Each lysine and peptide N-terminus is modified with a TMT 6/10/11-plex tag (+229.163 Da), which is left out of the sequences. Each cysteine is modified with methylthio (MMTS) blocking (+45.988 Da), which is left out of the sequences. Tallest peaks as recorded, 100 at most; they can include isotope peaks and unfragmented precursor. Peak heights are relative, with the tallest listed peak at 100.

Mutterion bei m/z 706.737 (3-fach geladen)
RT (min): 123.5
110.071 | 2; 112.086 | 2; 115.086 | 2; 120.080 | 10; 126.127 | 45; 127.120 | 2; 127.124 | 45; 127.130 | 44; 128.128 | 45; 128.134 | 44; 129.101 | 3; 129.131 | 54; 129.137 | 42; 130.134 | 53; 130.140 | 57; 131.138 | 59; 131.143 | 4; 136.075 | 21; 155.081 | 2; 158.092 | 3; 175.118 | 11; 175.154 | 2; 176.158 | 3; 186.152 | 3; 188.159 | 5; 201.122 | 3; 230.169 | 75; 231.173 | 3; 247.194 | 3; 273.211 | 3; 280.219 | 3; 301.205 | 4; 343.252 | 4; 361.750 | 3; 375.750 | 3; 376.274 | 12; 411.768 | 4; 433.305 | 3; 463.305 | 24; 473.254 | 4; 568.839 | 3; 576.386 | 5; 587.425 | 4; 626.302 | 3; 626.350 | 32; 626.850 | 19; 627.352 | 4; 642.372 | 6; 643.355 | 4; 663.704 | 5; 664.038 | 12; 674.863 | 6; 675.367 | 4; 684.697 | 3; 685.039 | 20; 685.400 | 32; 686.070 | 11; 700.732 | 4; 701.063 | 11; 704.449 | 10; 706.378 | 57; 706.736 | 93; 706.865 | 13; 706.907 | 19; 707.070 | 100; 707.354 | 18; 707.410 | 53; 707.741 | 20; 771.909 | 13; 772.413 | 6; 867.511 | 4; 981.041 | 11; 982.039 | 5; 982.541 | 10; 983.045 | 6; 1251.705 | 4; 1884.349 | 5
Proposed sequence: KYAVTDDYQLSK
Confidence: confident, 99%
Mods: only the fixed ones
Chemical formula: C88[13C]12H159N18[15N]3O28
Calculated mass: 2117.1977 Da
Identified fragments: 126.127: reporter; 127.120: reporter; 127.124: reporter; 127.130: reporter; 128.128: reporter; 128.134: reporter; 129.131: reporter; 129.137: reporter; 130.134: reporter; 130.140: reporter; 131.138: reporter; 131.143: reporter; 136.075: imm. Y; 230.169: cleaved tag; 231.173: cleaved tag isotope; 375.750: b2 2+; 376.274: y1; 463.305: y2; 568.839: b6 2+; 576.386: y3; 587.425: b1; 626.350: b7 2+; 626.850: b7 2+ isotope; 627.352: b7 2+ 2nd isotope; 700.732: precursor-H2O 3+; 701.063: precursor-NH3 3+; 704.449: y4; 706.736: precursor 3+; 707.070: precursor 3+ isotope; 707.410: precursor 3+ 2nd isotope; 707.741: precursor 3+ 3rd isotope; 771.909: b9 2+; 772.413: b9 2+ isotope; 867.511: y5; 982.541: y6; 1251.705: b7

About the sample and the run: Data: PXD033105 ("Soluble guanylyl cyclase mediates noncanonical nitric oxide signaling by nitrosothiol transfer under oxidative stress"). Organisms in this study: Mus musculus and Rattus norvegicus. Peptides were produced with trypsin as the protease. The peptides were measured on Q Exactive HF.